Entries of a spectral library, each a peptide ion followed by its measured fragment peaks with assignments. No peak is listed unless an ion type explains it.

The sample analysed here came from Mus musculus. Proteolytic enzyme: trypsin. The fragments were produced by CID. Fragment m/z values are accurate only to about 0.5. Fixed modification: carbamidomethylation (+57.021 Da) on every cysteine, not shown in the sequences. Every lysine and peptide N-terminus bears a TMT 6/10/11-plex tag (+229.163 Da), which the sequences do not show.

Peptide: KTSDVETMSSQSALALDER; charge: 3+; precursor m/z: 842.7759
304.2|26 = y2
419.1|6 = y3
445.8|62 = b4^2
495.3|7 = b5^2
532.1|8 = y4
559.9|29 = b6^2
603.1|18 = y5
610.2|22 = b7^2
676.0|34 = b8^2
710.3|8 = b9-H2O^2
716.2|15 = y6
717.3|5 = y6 isotope
719.1|17 = b9^2
754.0|20 = b10-H2O^2
763.0|16 = b10^2
787.2|14 = y7
826.7|18 = b11^2
837.0|31 = parent-H2O^3
861.7|13 = b12-H2O^2 or b12-NH3^2
870.7|32 = b12^2
874.3|27 = y8
890.2|5 = b4
906.2|34 = b13^2
962.7|45 = b14^2
998.5|32 = b15^2
1002.4|9 = y9
1003.3|5 = y9 isotope
1054.9|26 = b16^2
1089.4|14 = y10
1090.4|10 = y10 isotope
1112.5|100 = b17^2
1118.3|5 = b6
1176.2|20 = y11 or b18^2
1307.3|5 = y12
1308.3|5 = y12 isotope
1636.5|7 = y15
1637.5|7 = y15 isotope
Confidence: 99%